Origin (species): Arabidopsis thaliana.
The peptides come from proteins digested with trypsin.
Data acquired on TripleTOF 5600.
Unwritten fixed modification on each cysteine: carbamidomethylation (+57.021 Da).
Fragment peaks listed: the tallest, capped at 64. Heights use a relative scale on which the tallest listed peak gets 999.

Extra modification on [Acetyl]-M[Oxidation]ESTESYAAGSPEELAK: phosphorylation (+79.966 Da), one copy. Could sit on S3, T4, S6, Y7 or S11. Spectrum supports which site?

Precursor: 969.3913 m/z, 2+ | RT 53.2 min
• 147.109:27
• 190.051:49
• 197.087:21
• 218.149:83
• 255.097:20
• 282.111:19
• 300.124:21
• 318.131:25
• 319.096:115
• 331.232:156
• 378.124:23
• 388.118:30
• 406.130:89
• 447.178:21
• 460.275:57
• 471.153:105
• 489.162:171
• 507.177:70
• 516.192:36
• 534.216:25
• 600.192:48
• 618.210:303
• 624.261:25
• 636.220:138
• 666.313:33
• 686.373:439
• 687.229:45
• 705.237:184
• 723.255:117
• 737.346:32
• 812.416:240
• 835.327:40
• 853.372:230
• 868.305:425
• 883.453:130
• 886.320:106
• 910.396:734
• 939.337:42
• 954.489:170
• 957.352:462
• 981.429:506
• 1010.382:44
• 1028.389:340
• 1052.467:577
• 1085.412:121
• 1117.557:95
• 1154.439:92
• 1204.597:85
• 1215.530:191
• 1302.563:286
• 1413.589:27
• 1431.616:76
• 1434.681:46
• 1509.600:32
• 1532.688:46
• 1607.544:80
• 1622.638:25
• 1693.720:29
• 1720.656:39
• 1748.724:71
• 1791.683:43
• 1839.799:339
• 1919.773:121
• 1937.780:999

The site is S11, that is, [Acetyl]-M[Oxidation]ESTESYAAGS[Phospho]PEELAK. Evidence: y8 at 910.396, y9 at 981.429 and y10 at 1052.467. Fits S11. Does not fit Y7. The site that agrees with y8 at 910.396, y9 at 981.429 and y10 at 1052.467 is S11 and not S6. Ion(s) y8 at 910.396, y9 at 981.429 and y10 at 1052.467: match for S11, no match for T4.

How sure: 0.99
What each peak is: {"y2": 218.15, "y3": 331.23, "y4": 460.28, "y6": 686.37, "y7": 853.37, "y8": 910.40, "y9": 981.43, "y10": 1052.47, "y11": 1215.53, "y12": 1302.56, "y13": 1431.62, "y16": 1748.72, "b1": 190.05, "b2": 319.10, "b3": 406.13, "b4": 507.18, "b5": 636.22, "b6": 723.26, "b7": 886.32, "b8": 957.35, "b9": 1028.39, "b10": 1085.41, "b14": 1607.54, "b15": 1720.66, "b16": 1791.68, "y8-H3PO4": 812.42, "y9-H3PO4": 883.45, "y10-H3PO4": 954.49, "y11-H3PO4": 1117.56, "y12-H3PO4": 1204.60, "y13-H2O": 1413.59, "y14-H3PO4": 1434.68, "b2-CH4SO": 255.10, "b3-H2O": 388.12, "b4-H2O": 489.16, "b5-H2O": 618.21, "b6-H2O": 705.24, "b7-H2O": 868.31, "b8-H2O": 939.34, "b9-H2O": 1010.38, "b11-H3PO4": 1154.44, "b15-H3PO4": 1622.64, "parent": 1937.78, "int. EST": 318.13}